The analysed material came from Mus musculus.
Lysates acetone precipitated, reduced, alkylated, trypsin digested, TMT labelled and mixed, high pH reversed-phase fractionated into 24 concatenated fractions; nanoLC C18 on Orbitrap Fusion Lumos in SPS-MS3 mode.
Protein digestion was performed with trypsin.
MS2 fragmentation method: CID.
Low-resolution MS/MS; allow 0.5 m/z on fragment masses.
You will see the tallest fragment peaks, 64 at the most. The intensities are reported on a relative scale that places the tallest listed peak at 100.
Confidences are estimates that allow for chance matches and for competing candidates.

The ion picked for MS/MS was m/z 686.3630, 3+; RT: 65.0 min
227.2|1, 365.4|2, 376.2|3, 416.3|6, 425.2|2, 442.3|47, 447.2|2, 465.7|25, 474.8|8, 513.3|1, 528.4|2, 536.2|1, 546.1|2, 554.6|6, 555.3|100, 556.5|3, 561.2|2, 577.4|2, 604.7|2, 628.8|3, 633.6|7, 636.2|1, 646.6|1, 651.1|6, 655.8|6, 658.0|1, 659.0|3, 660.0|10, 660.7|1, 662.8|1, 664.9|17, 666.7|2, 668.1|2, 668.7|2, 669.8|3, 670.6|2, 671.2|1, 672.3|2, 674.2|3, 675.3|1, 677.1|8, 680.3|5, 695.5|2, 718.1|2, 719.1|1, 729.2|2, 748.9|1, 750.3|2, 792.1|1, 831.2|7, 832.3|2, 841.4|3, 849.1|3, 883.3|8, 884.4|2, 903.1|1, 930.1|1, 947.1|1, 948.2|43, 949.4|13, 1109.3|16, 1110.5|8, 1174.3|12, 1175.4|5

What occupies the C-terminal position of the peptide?
Lysine (K).

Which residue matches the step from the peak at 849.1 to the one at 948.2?
Taking the difference yields 99.1, in agreement with valine (V), residue mass 99.1.

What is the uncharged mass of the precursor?
2056.067 Da = 3 × (m/z − 1.00728).

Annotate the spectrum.
376.2 = y_1, 729.2 = y_5, 883.3 = y_7, 442.3 = y_7 2+, 1109.3 = y_9, 555.3 = y_9 2+, 849.1 = b_7, 948.2 = b_8, 474.8 = b_8 2+, 1174.3 = b_10, 664.9 = b_12 2+, 841.4 = b_16 2+, 831.2 = b_7-H2O, 465.7 = b_8-H2O 2+, 655.8 = b_12-H2O 2+, 680.3 = prec-H2O 3+, 832.3 = b_7-H2O iso1, 884.4 = y_7 iso1, 949.4 = b_8 iso1, 1110.5 = y_9 iso1, 1175.4 = b_10 iso1

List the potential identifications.
(tmt)-SAMGEGSVPEPGPANAK(tmt), probability 0.99

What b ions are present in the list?
b7, b8, b10, b12 and b16.

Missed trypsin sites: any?
None were missed.

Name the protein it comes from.
Amyloid beta precursor protein binding family B member 1 (Apbb1, Q9QXJ1), residues 52 to 68.